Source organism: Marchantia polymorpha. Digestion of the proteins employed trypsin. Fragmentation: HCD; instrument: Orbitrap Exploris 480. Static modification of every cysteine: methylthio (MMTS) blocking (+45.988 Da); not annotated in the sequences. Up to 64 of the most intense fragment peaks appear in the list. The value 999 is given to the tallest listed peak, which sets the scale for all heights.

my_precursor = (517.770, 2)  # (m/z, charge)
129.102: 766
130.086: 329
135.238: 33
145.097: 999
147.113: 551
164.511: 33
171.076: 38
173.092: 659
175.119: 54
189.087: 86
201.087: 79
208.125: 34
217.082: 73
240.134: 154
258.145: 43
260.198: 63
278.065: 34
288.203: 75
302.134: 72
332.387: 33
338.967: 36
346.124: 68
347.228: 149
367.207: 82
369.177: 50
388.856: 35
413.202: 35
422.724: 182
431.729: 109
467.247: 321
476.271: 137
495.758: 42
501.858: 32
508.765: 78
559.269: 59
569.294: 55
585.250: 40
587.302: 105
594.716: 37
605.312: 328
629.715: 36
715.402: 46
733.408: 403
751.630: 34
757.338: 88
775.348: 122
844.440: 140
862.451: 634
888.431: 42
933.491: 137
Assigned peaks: y_1 +K = 147.11; y_2 +L = 260.20; y_3 +S = 347.23; y_4 +E = 476.27; y_5 +E = 605.31; y_6 +K = 733.41; y_6(2+) = 367.21; y_7 +E = 862.45; y_7(2+) = 431.73; y_8 +A = 933.49; y_8(2+) = 467.25; b_2 +TA = 173.09; b_3 +E = 302.13; b_5 +KE = 559.27; b_7 +ES = 775.35; b_8 +L = 888.43; y_1-18 = 129.10; y_1-17 = 130.09; y_5-18 = 587.30; y_6-18 = 715.40; y_7-18 = 844.44; y_7-18(2+) = 422.72; b_4-17 = 413.20; b_7-18 = 757.34; a_2 = 145.10; parent-18(2+) = 508.77; internal ES-28 = 189.09; internal AE = 201.09; internal ES = 217.08; internal EK-18 = 240.13; internal EK = 258.15; internal EES = 346.12
Best hit: TAEKEESLK, 0.99
Molecular formula: C43H75N11O18 | Observed mass: 1033.525 Da | Cleavage: one end was not made by the enzyme | Order taken from the database: none